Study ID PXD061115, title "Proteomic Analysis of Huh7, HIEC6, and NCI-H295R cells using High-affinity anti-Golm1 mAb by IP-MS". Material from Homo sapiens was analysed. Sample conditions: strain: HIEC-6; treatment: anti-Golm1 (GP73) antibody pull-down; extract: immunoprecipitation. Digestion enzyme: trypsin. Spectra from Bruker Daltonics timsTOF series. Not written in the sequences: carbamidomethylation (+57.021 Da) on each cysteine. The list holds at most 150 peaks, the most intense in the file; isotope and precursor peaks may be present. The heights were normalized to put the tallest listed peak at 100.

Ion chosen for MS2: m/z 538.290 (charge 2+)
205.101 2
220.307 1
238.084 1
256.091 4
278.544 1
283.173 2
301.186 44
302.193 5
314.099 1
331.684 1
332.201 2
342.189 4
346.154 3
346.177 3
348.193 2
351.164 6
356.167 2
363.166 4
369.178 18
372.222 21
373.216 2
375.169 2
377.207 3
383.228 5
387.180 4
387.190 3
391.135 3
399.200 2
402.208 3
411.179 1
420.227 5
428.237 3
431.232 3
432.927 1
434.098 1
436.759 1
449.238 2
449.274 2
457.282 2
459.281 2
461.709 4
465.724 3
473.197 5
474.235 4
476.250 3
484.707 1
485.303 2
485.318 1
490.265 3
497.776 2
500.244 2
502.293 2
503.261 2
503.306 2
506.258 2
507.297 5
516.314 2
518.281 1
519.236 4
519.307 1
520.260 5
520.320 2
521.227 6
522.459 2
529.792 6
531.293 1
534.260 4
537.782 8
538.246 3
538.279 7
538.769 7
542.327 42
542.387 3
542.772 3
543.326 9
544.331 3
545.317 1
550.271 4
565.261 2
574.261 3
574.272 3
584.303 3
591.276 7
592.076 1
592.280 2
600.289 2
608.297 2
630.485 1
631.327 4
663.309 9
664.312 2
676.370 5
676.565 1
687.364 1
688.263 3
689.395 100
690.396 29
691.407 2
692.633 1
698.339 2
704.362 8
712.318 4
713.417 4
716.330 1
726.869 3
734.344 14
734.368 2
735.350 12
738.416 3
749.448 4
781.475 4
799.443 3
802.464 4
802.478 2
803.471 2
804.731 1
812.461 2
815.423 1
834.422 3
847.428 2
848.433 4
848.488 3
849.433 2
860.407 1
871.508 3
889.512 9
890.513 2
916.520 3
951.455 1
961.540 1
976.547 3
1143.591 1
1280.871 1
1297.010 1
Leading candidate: [+42.0106]-GSSIFGLAPGK (prob. 0.85)
PTMs: acetylation on the N-terminus
Observed mass: 1074.565 Da
Labelled peaks:
256.091  b3-H2O
283.173  y3-H2O
301.186  y3
348.193  int. SIF
369.178  b4-H2O
372.222  y4
387.190  b4
485.303  y5
506.258  a5
534.260  b5
542.327  y6
543.326  y6 M+1
544.331  y6 M+2
591.276  b6
592.280  b6 M+1
689.395  y7
690.396  y7 M+1
704.362  b7
802.478  y8
871.508  y9-H2O
889.512  y9
890.513  y9 M+1
976.547  y10